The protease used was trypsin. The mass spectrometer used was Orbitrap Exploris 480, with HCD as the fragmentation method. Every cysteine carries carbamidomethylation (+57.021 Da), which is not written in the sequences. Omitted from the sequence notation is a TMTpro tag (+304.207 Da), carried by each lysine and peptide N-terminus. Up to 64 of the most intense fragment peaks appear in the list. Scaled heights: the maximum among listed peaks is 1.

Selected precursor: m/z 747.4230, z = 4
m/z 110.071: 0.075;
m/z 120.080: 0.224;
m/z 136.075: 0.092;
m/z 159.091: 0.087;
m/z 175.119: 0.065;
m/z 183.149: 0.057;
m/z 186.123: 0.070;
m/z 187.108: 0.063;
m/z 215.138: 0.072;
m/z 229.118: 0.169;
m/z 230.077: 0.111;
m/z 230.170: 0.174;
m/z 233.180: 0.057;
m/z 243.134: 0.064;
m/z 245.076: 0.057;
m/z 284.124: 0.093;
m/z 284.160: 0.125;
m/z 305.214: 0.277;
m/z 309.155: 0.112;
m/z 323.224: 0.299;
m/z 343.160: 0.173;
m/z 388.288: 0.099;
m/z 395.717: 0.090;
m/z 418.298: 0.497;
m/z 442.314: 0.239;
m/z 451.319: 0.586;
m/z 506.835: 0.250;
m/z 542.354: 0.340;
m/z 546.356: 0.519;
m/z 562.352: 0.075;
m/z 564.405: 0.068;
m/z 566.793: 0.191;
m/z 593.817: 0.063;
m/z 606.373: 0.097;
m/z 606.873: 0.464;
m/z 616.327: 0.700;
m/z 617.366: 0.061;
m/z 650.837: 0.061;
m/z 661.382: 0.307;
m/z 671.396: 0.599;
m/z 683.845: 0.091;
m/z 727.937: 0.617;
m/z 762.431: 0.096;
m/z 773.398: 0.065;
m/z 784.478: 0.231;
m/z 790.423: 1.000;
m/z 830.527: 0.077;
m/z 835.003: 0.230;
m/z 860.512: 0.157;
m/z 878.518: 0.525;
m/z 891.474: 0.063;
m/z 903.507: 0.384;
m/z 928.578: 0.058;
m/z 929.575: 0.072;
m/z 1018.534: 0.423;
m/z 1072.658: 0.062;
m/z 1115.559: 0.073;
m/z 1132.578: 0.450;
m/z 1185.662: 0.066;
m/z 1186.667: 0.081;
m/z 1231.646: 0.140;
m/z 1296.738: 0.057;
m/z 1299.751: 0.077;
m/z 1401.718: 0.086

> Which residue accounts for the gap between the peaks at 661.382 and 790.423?
A gap of 129.041 fits glutamate (E), residue mass 129.043.

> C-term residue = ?
Lysine (K)

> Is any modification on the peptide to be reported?
Yes, the peptide has deamidation on N3.

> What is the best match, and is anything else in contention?
LQN(deam)ELDNVSTLLEEAEKK (near certain, 98%)

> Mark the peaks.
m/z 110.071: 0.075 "?";
m/z 120.080: 0.224 "?";
m/z 136.075: 0.092 "?";
m/z 159.091: 0.087 "?";
m/z 175.119: 0.065 "?";
m/z 183.149: 0.057 "?";
m/z 186.123: 0.070 "?";
m/z 187.108: 0.063 "internal-VS";
m/z 215.138: 0.072 "internal-TL";
m/z 229.118: 0.169 "internal-LD";
m/z 230.077: 0.111 "internal-DN";
m/z 230.170: 0.174 "?";
m/z 233.180: 0.057 "?";
m/z 243.134: 0.064 "internal-EL";
m/z 245.076: 0.057 "internal-N(deam)E";
m/z 284.124: 0.093 "?";
m/z 284.160: 0.125 "?";
m/z 305.214: 0.277 "tag ion";
m/z 309.155: 0.112 "?";
m/z 323.224: 0.299 "?";
m/z 343.160: 0.173 "internal-LDN";
m/z 388.288: 0.099 "?";
m/z 395.717: 0.090 "?";
m/z 418.298: 0.497 "b1";
m/z 442.314: 0.239 "y2++";
m/z 451.319: 0.586 "y1";
m/z 506.835: 0.250 "y3++";
m/z 542.354: 0.340 "y4++";
m/z 546.356: 0.519 "b2";
m/z 562.352: 0.075 "internal-EK";
m/z 564.405: 0.068 "?";
m/z 566.793: 0.191 "?";
m/z 593.817: 0.063 "?";
m/z 606.373: 0.097 "?";
m/z 606.873: 0.464 "y5++";
m/z 616.327: 0.700 "?";
m/z 617.366: 0.061 "?";
m/z 650.837: 0.061 "?";
m/z 661.382: 0.307 "b3";
m/z 671.396: 0.599 "y6++";
m/z 683.845: 0.091 "?";
m/z 727.937: 0.617 "y7++";
m/z 762.431: 0.096 "a4";
m/z 773.398: 0.065 "b4-NH3";
m/z 784.478: 0.231 "y8++";
m/z 790.423: 1.000 "b4";
m/z 830.527: 0.077 "?";
m/z 835.003: 0.230 "y9++";
m/z 860.512: 0.157 "?";
m/z 878.518: 0.525 "y10++";
m/z 891.474: 0.063 "?";
m/z 903.507: 0.384 "b5";
m/z 928.578: 0.058 "?";
m/z 929.575: 0.072 "?";
m/z 1018.534: 0.423 "b6";
m/z 1072.658: 0.062 "?";
m/z 1115.559: 0.073 "b7-NH3";
m/z 1132.578: 0.450 "b7";
m/z 1185.662: 0.066 "?";
m/z 1186.667: 0.081 "?";
m/z 1231.646: 0.140 "b8";
m/z 1296.738: 0.057 "?";
m/z 1299.751: 0.077 "?";
m/z 1401.718: 0.086 "b10-H2O"

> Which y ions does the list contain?
y1, y2, y3, y4, y5, y6, y7, y8, y9 and y10.